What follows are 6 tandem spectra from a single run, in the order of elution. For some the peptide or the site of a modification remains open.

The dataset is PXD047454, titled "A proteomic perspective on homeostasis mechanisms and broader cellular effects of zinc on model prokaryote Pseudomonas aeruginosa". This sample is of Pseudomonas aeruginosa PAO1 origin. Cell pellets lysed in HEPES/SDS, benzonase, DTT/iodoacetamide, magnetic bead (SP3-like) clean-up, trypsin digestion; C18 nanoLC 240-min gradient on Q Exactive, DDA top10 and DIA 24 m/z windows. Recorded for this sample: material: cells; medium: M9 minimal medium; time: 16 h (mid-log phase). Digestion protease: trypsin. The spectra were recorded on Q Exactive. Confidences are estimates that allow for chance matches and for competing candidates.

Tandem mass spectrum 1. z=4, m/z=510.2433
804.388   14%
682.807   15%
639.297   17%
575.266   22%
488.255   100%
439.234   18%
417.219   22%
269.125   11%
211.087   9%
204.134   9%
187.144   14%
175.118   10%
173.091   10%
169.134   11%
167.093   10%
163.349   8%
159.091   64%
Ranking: {"ERPVATGH[Carbamidomethyl]DEQSWAQNR": 0.30, "something else": 0.70}
Observed mass: 2036.944 Da
Fragment matches:
mz,ion
488.255,y4
159.091,imm(W)
417.219,y3
575.266,b10^2
639.297,b11^2
682.807,b12^2
269.125,b2-NH3
173.091,internal AT
175.118,y1

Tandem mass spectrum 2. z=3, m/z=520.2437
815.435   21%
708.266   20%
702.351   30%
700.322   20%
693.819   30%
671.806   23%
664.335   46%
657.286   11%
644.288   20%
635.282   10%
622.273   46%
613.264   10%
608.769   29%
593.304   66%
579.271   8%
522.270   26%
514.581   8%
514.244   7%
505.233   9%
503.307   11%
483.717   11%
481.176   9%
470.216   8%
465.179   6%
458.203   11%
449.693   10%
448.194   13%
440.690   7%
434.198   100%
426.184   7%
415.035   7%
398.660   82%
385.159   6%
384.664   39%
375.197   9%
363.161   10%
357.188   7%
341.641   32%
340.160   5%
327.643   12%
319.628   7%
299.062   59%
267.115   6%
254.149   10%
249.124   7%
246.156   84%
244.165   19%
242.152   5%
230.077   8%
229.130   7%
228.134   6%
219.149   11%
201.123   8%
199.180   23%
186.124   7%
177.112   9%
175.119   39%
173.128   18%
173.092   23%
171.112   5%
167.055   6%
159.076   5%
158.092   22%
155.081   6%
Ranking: {"ATVATAENVAAFEAR, carrying a calcium ion in place of two protons (+37.947 Da) at an undetermined site": 0.90}
Observed mass: 1557.709 Da
Fragment matches:
mz,ion
246.156,y2
593.304,y5
664.335,y6
175.119,y1
693.819,y13^2
608.769,y11^2
522.270,y4
173.092,b2
158.092,y1-NH3
644.288,y12^2
244.165,a3
635.282,y12-H2O^2
254.149,b3-H2O
375.197,y3
505.233,y4-NH3
514.581,prec-H2O^3 isotope
229.130,y2-NH3
514.244,prec-H2O^3
357.188,y3-H2O
155.081,b2-H2O
242.152,internal VAA

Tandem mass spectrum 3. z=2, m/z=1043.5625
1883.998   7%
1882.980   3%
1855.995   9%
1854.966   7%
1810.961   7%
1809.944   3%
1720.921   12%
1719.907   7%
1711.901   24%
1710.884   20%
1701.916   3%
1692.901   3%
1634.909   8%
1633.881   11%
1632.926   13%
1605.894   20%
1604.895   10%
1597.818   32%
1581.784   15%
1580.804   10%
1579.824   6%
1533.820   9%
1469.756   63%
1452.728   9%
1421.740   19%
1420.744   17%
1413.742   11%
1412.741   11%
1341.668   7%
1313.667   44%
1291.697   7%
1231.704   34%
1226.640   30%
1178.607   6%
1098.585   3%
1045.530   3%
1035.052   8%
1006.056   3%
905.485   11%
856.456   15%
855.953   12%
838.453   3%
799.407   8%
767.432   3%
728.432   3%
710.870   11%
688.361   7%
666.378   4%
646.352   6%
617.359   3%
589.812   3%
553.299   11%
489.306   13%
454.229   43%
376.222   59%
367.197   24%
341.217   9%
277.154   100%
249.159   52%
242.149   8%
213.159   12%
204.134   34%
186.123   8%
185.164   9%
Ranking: unidentified
Observed mass: 2085.110 Da

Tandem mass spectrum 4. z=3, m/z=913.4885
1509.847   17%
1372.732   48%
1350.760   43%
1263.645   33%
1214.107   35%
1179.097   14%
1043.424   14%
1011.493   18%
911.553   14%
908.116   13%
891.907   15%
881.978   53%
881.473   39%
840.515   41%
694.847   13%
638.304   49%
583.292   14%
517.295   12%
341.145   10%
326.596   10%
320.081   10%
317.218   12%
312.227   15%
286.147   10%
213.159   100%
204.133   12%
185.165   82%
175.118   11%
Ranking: {"VLVADNAAYAHQLPENVAPLIAELGK with a sodium ion in place of a proton (+21.982 Da) (unlocalised)": 0.40, "something else": 0.60}
Observed mass: 2737.444 Da
Fragment matches:
mz,ion
213.159,b2
185.165,a2
638.304,b12^2
1350.760,y13
840.515,y8
1214.107,y23^2
1263.645,y24^2
312.227,b3
911.553,y9
694.847,b13^2
204.133,y2
517.295,y5
317.218,y3
341.145,internal PEN

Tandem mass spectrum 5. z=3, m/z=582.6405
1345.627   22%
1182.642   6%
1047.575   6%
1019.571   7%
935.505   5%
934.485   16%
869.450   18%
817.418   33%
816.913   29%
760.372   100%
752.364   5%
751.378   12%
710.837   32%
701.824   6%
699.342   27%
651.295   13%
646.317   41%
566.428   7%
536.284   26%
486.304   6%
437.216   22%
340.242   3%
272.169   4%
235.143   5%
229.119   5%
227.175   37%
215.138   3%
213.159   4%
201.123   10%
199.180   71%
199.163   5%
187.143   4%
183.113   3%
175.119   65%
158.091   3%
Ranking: {"LLVETLADGLYVFDR plus a sodium ion in place of a proton (+21.982 Da), site not determined": 0.90}
Observed mass: 1744.900 Da
Fragment matches:
mz,ion
760.372,y13^2
199.180,a2
175.119,y1
646.317,y11^2
227.175,b2
817.418,y14^2 isotope
710.837,y12^2
816.913,y14^2
699.342,y5
536.284,y4
437.216,y3
869.450,y7
934.485,b9
201.123,internal VE-CO
1019.571,a10
701.824,y12-H2O^2
1047.575,b10
229.119,internal VE
187.143,internal TL-CO
213.159,internal LV
158.091,y1-NH3
215.138,internal TL

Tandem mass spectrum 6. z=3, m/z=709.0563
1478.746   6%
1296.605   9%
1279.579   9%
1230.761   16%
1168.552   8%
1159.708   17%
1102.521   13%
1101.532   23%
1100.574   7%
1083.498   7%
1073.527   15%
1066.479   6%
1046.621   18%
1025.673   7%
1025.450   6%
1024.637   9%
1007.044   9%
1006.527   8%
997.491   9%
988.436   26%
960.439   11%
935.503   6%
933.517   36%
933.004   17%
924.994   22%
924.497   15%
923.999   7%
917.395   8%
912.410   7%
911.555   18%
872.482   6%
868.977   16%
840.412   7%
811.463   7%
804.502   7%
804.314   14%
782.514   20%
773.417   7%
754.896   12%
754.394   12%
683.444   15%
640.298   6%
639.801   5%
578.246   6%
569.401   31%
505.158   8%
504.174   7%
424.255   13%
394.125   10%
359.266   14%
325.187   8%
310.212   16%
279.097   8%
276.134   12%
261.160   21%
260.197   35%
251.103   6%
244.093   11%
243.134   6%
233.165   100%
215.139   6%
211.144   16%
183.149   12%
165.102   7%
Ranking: none found
Observed mass: 2124.147 Da